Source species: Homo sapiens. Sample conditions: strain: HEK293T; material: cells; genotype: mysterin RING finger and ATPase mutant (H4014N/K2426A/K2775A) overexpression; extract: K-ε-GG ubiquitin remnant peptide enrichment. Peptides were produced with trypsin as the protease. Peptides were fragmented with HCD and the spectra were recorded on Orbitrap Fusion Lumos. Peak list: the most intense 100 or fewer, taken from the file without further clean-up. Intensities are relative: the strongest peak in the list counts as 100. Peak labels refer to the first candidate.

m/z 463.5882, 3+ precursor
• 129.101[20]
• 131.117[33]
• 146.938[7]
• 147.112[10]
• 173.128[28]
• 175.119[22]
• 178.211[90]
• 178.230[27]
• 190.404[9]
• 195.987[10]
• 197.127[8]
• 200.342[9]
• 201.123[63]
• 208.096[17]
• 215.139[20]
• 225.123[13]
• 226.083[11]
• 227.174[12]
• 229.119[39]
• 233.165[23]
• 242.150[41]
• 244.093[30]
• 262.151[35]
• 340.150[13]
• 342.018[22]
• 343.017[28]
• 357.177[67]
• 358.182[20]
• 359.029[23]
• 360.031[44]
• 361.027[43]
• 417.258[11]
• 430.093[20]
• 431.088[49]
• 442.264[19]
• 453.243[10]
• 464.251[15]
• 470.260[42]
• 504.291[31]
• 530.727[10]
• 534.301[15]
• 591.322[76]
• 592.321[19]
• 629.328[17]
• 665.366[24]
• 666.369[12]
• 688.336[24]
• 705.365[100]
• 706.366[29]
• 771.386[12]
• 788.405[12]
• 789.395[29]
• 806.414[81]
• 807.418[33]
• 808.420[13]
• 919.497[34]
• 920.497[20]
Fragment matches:
- 175.12: y1
- 262.15: y2
- 504.29: y3
- 591.32: y4
- 705.37: y5
- 806.41: y6
- 919.50: y7
- 242.15: b2
- 357.18: b3
- 470.26: b4
- 688.34: y5-NH3
- 788.41: y6-H2O
- 789.40: y6-NH3
- 629.33: y10-H2O++
- 225.12: b2-NH3
- 340.15: b3-NH3
- 442.26: a4
- 197.13: int(LT-H2O)
- 201.12: int(DI-CO)
- 215.14: int(LT)
- 227.17: int(IL)
- 229.12: int(DI)
- 244.09: int(QD)
- 358.18: b3 isotope
- 592.32: y4 isotope
- 706.37: y5 isotope
- 807.42: y6 isotope
- 808.42: y6 2nd isotope
- 920.50: y7 isotope
Call: LQDILTNSK(gg)SR
Conf.: secure, 99%
Modified residues: a diglycine remnant of ubiquitin on K9
Elemental formula: C57H101N19O21
Calculated monoisotopic mass: 1387.7419 Da
Bonds covered: 9 of 10
Protein: GRIP1-associated protein 1 (GRIPAP1, Q4V328)
Residues: 632-642
Neutral mass: 1387.743 Da
Order taken from the database: L1-Q2